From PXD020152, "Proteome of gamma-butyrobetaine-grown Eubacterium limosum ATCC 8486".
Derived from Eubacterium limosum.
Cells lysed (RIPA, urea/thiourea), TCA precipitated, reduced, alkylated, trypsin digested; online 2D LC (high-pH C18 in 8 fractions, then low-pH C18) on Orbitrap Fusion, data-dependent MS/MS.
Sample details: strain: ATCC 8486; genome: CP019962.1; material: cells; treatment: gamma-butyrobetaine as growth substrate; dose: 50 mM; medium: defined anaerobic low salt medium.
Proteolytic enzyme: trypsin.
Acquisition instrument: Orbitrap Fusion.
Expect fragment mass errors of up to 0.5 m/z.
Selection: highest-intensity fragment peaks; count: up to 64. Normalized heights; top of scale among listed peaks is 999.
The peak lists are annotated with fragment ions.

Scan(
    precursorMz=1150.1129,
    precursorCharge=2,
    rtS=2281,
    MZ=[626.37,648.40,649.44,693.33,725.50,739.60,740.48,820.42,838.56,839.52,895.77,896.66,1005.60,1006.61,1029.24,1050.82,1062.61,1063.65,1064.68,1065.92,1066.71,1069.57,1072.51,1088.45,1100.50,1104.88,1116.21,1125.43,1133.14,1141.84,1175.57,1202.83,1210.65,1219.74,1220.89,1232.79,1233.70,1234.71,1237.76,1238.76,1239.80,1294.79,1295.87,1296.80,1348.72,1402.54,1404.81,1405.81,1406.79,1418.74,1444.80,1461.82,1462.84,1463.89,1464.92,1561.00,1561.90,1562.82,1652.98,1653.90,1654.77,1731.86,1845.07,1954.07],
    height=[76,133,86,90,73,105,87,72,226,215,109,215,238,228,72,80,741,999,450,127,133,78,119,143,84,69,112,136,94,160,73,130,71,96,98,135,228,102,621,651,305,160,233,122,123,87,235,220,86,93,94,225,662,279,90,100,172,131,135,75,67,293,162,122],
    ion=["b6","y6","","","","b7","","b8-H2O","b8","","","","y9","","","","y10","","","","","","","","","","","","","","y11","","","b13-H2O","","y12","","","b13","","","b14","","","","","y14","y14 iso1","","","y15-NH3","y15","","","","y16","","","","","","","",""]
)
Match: DQIVIGIVGGDGIGPFITAEAEK
How sure: 90%
Modifications: none
Precursor error: +0.2 ppm
Intensity explained: 30%
Bonds covered: 9 of 22
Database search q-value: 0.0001
Precursor neutral mass: 2298.211 Da
Order not fixed by the main ion series: D1-G6, G10-D11, P15-I17, T18-K23